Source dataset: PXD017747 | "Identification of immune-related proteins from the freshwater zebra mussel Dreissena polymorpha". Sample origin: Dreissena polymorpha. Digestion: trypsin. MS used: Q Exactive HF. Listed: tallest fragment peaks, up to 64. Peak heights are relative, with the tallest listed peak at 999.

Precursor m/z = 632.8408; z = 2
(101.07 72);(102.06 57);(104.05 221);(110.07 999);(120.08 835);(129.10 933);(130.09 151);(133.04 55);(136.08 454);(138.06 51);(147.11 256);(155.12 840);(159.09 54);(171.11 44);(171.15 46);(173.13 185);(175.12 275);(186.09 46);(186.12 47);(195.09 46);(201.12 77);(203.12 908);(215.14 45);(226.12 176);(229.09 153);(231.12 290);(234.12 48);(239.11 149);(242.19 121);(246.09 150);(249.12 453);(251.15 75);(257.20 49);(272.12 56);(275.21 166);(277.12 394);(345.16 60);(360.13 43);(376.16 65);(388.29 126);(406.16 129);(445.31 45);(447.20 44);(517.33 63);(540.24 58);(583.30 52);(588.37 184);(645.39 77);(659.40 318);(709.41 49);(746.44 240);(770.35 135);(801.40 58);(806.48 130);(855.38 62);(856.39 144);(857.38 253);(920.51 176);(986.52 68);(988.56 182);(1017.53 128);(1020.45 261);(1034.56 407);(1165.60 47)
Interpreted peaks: 147.11 y1 +K | 275.21 y2 +K | 388.29 y3 +L | 517.33 y4 +E | 588.37 y5 +A | 659.40 y6 +A | 806.48 y7 +F | 920.51 y8 +N | 1034.56 y9 +N | 1165.60 y10 +M | 583.30 y10^2+ | 231.12 b2 +VM | 345.16 b3 +N | 129.10 y1-H2O | 130.09 y1-NH3 | 257.20 y2-H2O | 1017.53 y9-NH3 | 203.12 a2 | 272.12 int. AAE | 360.13 int. MNN | 376.16 int. NNF | 447.20 int. NNFA | 102.06 E immonium | 104.05 M immonium | 120.08 F immonium
Interpretation: VMNNFAAELKK (prob. 0.99)
Molecular formula: C56H93N15O16S; Matched intensity: 46%; Bond coverage: 10 of 10; Organism: Dreissena polymorpha; Order taken from the database: none